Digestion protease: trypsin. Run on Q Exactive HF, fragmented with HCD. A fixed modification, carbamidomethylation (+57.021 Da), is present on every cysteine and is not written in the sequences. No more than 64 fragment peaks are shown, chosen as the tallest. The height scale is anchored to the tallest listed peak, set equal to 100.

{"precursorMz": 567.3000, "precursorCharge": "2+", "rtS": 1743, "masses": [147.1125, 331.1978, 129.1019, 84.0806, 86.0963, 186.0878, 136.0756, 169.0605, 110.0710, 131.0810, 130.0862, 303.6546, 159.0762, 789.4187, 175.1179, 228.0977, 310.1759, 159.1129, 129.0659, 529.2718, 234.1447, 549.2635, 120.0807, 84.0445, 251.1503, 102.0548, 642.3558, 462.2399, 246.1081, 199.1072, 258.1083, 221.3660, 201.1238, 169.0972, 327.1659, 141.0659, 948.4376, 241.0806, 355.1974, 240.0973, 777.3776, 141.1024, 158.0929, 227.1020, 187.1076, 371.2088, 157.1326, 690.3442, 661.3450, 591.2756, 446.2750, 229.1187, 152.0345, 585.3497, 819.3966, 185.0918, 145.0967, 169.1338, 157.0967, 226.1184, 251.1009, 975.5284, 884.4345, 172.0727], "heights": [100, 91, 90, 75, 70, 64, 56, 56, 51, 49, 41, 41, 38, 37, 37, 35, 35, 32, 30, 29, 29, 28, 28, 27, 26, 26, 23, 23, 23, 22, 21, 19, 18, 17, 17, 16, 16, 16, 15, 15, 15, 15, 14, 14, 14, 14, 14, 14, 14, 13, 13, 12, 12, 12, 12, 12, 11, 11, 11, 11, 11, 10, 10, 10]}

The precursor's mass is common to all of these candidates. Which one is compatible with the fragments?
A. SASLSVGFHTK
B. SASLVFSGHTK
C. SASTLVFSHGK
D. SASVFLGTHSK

The peptide is SASVFLGTHSK (D).

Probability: 99%
Fragment ions: y1 = 147.1125, y2 = 234.1447, y5 = 529.2718, y6 = 642.3558, y7 = 789.4187, y9 = 975.5284, b2 = 159.0762, b3 = 246.1081, y1-H2O = 129.1019, y1-NH3 = 130.0862, b2-H2O = 141.0659, b3-H2O = 228.0977, b4-H2O = 327.1659, a2 = 131.0810, imm(K-NH3) = 84.0806, imm(L/I) = 86.0963, imm(H) = 110.0710, imm(F) = 120.0807